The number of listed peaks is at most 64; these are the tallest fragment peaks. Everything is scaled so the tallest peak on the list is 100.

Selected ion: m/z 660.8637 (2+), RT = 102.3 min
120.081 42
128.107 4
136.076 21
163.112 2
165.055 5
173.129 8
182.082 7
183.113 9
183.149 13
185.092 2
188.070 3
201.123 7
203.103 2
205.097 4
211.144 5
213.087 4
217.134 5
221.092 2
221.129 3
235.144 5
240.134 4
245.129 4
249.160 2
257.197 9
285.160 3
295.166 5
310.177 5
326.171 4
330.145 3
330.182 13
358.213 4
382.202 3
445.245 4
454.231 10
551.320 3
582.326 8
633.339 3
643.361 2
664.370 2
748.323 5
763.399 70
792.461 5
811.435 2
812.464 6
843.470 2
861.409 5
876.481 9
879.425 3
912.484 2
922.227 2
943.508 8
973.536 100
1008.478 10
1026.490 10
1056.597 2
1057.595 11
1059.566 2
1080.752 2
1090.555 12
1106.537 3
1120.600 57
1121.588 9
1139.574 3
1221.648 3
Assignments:
  182.082 y1
  310.177 y2
  551.320 y4
  763.399 y6
  382.202 y6++
  876.481 y7
  973.536 y8
  1120.600 y9
  1221.648 y10
  201.123 b2
  445.245 b4
  183.113 b2-H2O
  330.182 b3-H2O
  173.129 a2
  183.149 PI-CO internal
  185.092 PD-CO internal
  211.144 PI internal
  213.087 PD internal
  217.134 FP-CO internal
  245.129 FP internal
  326.171 IPD internal
  358.213 FPI internal
  454.231 PDLQ internal
  582.326 PDLQK internal
  664.370 PIPDLQ internal
  120.081 immonium F
  136.076 immonium Y
Sequence: VTFPIPDLQKY
ID confidence: 99%
Modifications: none
Molecular formula: C64H97N13O17
Theoretical neutral mass: 1319.7125 Da
Share of listed intensity explained: 71%
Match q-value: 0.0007
Protein: Insulin-degrading enzyme (IDE, P14735)
Position in protein: 315-325

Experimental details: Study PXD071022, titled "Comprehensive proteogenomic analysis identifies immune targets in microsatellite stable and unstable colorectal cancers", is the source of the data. The sample derives from Homo sapiens. Sample details: material: primary tumor tissue (colon); clinical group: colorectal adenocarcinoma; extract: HLA class I peptides (W6/32 immunoprecipitation). Peptides analyzed as is, no protease digest. These spectra were measured on Orbitrap Ascend.